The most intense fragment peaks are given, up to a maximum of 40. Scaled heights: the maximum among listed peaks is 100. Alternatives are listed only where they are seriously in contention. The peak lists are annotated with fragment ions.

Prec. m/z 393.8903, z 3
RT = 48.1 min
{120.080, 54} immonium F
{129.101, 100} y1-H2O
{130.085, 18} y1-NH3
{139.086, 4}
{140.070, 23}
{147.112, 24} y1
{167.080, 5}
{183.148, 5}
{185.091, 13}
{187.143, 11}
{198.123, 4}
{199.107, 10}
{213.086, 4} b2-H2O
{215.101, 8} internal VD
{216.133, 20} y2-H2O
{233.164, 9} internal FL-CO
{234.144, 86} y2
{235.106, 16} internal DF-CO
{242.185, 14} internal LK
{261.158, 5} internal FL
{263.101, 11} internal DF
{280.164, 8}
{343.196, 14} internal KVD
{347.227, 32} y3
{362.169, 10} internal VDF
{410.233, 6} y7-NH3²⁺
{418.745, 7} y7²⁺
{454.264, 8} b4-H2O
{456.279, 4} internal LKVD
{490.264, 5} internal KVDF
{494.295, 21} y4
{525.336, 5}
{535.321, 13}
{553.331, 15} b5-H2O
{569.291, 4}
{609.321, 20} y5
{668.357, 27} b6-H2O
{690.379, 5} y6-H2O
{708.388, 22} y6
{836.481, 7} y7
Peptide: ETLKVDFLSK (confidence 0.99)
Modified residues: none
Molecular formula: C54H90N12O17
Precursor mass error: -4.8 ppm
Share of listed intensity explained: 84%
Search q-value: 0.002
Protein match: Glutathione S-transferase class-mu 26 kDa isozyme (P08515)
Precursor neutral mass: 1178.649 Da
Termini: one end was not made by the enzyme
Residues the ladder does not order: E1-L3

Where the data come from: In terms of species, the sample is from Mus musculus. Conditions of this sample: material: neutrophils; treatment: fMLP; bait GST-Rac1-G15A; extract: GST-Rac1-G15A pull-down, high-pH reversed-phase fractions. The peptides come from proteins digested with trypsin. Fragmentation: HCD; instrument: Orbitrap Fusion Lumos.